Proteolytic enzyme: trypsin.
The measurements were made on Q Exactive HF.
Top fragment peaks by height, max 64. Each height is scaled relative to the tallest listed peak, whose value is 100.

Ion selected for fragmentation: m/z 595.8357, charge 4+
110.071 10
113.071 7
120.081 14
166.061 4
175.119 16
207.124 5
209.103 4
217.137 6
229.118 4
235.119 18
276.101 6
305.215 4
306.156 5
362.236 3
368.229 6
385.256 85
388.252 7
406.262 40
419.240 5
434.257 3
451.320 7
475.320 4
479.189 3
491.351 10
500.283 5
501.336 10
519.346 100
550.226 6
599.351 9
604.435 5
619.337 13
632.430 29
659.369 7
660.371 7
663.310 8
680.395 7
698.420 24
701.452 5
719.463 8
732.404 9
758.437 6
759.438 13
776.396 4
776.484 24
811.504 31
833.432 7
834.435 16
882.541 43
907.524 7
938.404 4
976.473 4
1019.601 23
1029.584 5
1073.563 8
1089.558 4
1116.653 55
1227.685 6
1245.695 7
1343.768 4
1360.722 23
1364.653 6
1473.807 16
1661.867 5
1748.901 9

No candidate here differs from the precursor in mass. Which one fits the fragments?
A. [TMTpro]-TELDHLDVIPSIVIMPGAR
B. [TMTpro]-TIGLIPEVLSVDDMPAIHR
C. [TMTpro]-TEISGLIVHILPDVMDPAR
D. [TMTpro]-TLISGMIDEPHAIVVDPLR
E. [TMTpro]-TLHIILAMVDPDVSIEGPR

Result: D, [TMTpro]-TLISGMIDEPHAIVVDPLR. Series b and y, matched ions: 2 for A, 3 for B, 2 for C, 20 for D and 3 for E.

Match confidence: firm
Labelled peaks: 110.071 (H immonium), 175.119 (y1+), 207.124 (internal PH-CO), 209.103 (internal HA), 229.118 (internal ID), 235.119 (internal PH), 276.101 (internal SGM), 305.215 (tag ion), 306.156 (internal PHA), 368.229 (y3-NH3+), 385.256 (y3+), 406.262 (b1+), 419.240 (internal PHAI), 479.189 (internal DEPH), 491.351 (a2+), 500.283 (y4+), 501.336 (b2-H2O+), 519.346 (b2+), 599.351 (y5+), 604.435 (a3+), 632.430 (b3+), 698.420 (y6+), 701.452 (b4-H2O+), 719.463 (b4+), 776.484 (b5+), 811.504 (y7+), 882.541 (y8+), 907.524 (b6+), 1019.601 (y9+), 1116.653 (y10+), 1227.685 (y11-H2O+), 1245.695 (y11+), 1360.722 (y12+), 1473.807 (y13+), 1661.867 (y15+), 1748.901 (y16+)